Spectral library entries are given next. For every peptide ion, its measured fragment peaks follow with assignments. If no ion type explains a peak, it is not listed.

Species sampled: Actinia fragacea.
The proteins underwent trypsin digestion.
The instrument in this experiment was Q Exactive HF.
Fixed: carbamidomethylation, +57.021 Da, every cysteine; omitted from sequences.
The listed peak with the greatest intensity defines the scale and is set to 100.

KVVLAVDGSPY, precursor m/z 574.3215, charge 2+
136.0752 22 immonium Y
211.1430 4 b2-NH3
279.1327 100 y2
327.2376 5 b3
440.3211 4 b4
511.3554 6 b5
610.4248 5 b6
851.4919 5 b9-H2O
869.5063 8 b9
Confidence: 99%

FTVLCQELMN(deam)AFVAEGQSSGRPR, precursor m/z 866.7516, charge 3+
101.0708 13 immonium Q
120.0805 22 immonium F
133.0426 6 immonium C(cam)
173.1279 5 internal TV-CO
185.1642 14 internal VL-CO
201.1225 11 internal TV
213.1585 20 internal VL
221.1272 17 a2
231.1117 44 b2-H2O
249.1221 25 b2
274.1204 10 internal LC
289.0955 6 internal CQ
330.1796 58 y6 2+
348.1891 15 b3
418.1365 5 internal CQE
422.7211 7 y8 2+
531.2208 5 internal LCQE
681.3456 51 y13 2+
738.8607 13 y14 2+
804.3783 30 y15 2+
844.4333 8 y8
860.9198 36 y16 2+
925.4412 38 y17 2+
980.4653 7 y18-H2O 2+
980.9558 17 y18-NH3 2+
989.4706 46 y18 2+
1060.4720 5 y19-H2O 2+
1060.9716 11 y19-NH3 2+
1069.4860 100 y19 2+
1126.0266 83 y20 2+
1175.5599 24 y21 2+
Confidence: 98%

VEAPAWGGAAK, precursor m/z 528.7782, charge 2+
102.0549 10 immonium E
129.1018 28 y1-H2O
130.0860 7 y1-NH3
141.1016 13 internal AP-CO
147.1122 18 y1
159.0913 6 immonium W
169.0964 16 internal AP
186.0868 3 internal GGA
201.0861 3 internal EA
201.1225 64 a2
218.1490 4 y2
229.1174 100 b2
240.1332 4 internal APA
289.1857 3 y3
300.1540 11 b3
346.2069 8 y4
355.1750 4 internal PAW
379.2012 45 y8 2+
403.2280 25 y5
414.7197 7 y9 2+
540.2536 9 internal PAWGGA
589.3062 36 y6
660.3427 26 y7
757.3961 62 y8
828.4320 44 y9
957.4734 10 y10
Confidence: 99%

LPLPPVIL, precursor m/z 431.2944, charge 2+
132.1013 94 y1
167.1169 3 internal PP-CO
169.1326 5 internal PV-CO
183.1482 13 a2
195.1117 8 internal PP
197.1274 5 internal PV
211.1429 32 b2
245.1846 27 y2
294.1795 100 internal PPV
306.2161 5 b3-H2O
308.1950 19 internal PLP
310.2106 5 internal PVI
324.2261 9 b3
393.2831 4 a4
405.2480 3 internal PLPP
407.2628 91 internal LPPV
421.2783 32 b4
490.3361 4 a5
504.3148 17 internal PLPPV
518.3303 20 b5
538.3563 3 y5
589.4031 41 a6
617.3981 94 b6
702.4874 10 a7
730.4809 11 b7
Confidence: 98%

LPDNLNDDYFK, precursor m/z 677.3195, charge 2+
120.0805 55 immonium F
129.1019 80 y1-H2O
130.0858 28 y1-NH3
136.0751 38 immonium Y
147.1122 70 y1
183.1484 28 a2
185.0913 28 internal PD-CO
211.1432 17 b2
213.0861 49 internal PD
230.0764 10 internal DN
294.1799 39 y2
327.1281 40 internal PDN
412.2169 15 a4
440.2116 23 b4
457.2420 34 y3
572.2702 24 y4
612.2606 21 y10-NH3 2+
620.7742 100 y10 2+
687.2986 16 y5
784.3089 16 y6-NH3
801.3367 56 y6
897.3923 14 b8
914.4196 28 y7
1028.4635 50 y8
1126.4554 9 y9-NH3
1143.4889 83 y9
1240.5405 38 y10
Confidence: 99%

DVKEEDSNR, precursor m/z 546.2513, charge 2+
112.0869 3 immonium R-NH3
158.0917 3 y1-NH3
175.1181 17 y1
187.1070 53 a2
215.1024 5 b2
228.1699 5 internal VK
240.1337 6 internal KE-H2O
258.1443 2 internal KE
272.1342 3 y2-NH3
289.1609 3 y2
343.1949 3 b3
358.1814 3 y3-H2O
359.1663 3 y3-NH3
376.1923 35 y3
430.6891 14 y7-NH3 2+
439.2023 47 y7 2+
472.2377 5 b4
488.7363 8 y8 2+
491.2168 13 y4
537.7315 3 precursor-NH3 2+
602.2481 4 y5-H2O
620.2604 44 y5
731.2927 16 y6-H2O
749.3020 100 y6
859.3900 3 y7-H2O
860.3646 4 y7-NH3
877.3975 45 y7
Confidence: 99%